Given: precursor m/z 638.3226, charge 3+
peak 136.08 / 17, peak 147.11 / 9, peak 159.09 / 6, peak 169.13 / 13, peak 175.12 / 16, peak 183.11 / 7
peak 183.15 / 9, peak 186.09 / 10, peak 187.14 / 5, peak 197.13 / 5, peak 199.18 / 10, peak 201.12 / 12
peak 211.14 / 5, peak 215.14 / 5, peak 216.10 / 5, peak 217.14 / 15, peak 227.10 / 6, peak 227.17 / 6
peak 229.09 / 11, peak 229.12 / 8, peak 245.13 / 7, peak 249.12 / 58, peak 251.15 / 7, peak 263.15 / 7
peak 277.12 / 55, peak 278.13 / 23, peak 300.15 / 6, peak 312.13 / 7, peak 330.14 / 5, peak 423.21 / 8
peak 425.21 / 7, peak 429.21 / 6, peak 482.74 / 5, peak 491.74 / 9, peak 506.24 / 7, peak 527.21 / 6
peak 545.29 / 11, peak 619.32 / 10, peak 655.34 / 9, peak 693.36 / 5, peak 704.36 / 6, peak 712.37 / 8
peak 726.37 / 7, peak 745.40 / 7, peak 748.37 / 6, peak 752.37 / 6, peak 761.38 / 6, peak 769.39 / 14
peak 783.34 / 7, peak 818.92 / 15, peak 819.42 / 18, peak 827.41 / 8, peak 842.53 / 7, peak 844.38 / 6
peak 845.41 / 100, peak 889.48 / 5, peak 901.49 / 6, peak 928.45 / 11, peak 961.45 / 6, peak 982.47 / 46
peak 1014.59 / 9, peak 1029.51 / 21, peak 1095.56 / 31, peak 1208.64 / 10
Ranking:
#1 FEVNNTILHPEIVECR (near certain, 99%)
Modifications: none | Formula: C84H133N23O26S | Calculated monoisotopic mass: 1911.9513 Da | Precursor error: -2.8 ppm | Cleavages seen: 13 of 15 | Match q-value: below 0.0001 | From protein: Xaa-Pro dipeptidase (PEPD, P12955) | Observed mass: 1911.946 Da | Order taken from the database: F1-E2, V13-E14
Annotation:
y1: 175.12
int(TI-CO): 187.14
int(TI-H2O): 197.13
int(IL-CO): 199.18
int(EV-CO): 201.12
int(TI): 215.14
int(NT): 216.10
int(PE): 227.10
int(IL): 227.17
int(NN): 229.09
int(EV): 229.12
a2: 249.12
int(LH): 251.15
b2: 277.12
y2: 278.13
int(NNT-H2O): 312.13
int(NNT): 330.14
y7^2+: 423.21
int(VNNT): 429.21
y8-H2O^2+: 482.74
y8^2+: 491.74
y4: 506.24
y5: 619.32
y11^2+: 655.34
b12^2+: 704.36
y12^2+: 712.37
y6: 748.37
y13^2+: 769.39
y14^2+: 818.92
y14^2+ isotope: 819.42
y7-H2O: 827.41
y7: 845.41
y8: 982.47
y9: 1095.56
y10: 1208.64

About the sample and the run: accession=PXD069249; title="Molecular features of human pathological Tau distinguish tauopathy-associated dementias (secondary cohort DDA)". The specimen is from Homo sapiens. Sample conditions: material: brain tissue, Brodmann area 39; extract: sarkosyl-insoluble fraction; clinical group: progressive supranuclear palsy. The protease used was trypsin. MS/MS on Q Exactive HF, fragmentation by HCD.